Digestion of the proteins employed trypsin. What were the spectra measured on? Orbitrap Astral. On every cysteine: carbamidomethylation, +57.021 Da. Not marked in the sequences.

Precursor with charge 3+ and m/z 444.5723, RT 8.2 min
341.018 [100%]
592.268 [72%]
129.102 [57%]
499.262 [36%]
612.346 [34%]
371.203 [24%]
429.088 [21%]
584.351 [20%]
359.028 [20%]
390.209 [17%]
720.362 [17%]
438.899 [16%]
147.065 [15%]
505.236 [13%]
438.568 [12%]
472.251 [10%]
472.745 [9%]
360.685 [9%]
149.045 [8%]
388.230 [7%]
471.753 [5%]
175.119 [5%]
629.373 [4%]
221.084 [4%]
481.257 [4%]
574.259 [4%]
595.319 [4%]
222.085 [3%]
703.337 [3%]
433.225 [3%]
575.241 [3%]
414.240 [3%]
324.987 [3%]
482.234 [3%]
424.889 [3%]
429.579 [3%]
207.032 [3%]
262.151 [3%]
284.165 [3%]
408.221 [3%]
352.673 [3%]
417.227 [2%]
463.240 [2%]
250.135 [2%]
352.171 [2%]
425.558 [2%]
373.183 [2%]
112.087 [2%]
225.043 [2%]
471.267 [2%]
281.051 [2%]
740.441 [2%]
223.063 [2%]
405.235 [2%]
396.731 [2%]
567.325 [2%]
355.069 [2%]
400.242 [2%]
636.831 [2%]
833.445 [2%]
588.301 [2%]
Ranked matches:
1) RVDQLKSDQSR, 99%
Modified residues: none; Theoretical neutral mass: 1330.6953 Da; Intensity explained: 56%; Backbone bonds with an ion: 9 of 10; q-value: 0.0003; Neutral mass: 1330.695 Da; Order not shown by the fragments: V2-D3
Peaks accounted for: immonium R-NH3 = 112.087; y1 = 175.119; b4^2 = 250.135; y2 = 262.151; y6-NH3^2 = 352.171; y6^2 = 360.685; b3 = 371.203; y3-NH3 = 373.183; y3 = 390.209; b7-H2O^2 = 405.235; y7-H2O^2 = 408.221; b7^2 = 414.240; y7^2 = 417.227; parent-H2O^3 = 438.568; parent-NH3^3 = 438.899; b8-NH3^2 = 463.240; a4 = 471.267; b8^2 = 471.753; y8-H2O^2 = 472.251; y8-NH3^2 = 472.745; y8^2 = 481.257; b4-NH3 = 482.234; b4 = 499.262; y4 = 505.236; y5-H2O = 574.259; y5-NH3 = 575.241; a5 = 584.351; y10^2 = 588.301; y5 = 592.268; b5-NH3 = 595.319; b5 = 612.346; y6-NH3 = 703.337; y6 = 720.362; b6 = 740.441; y7 = 833.445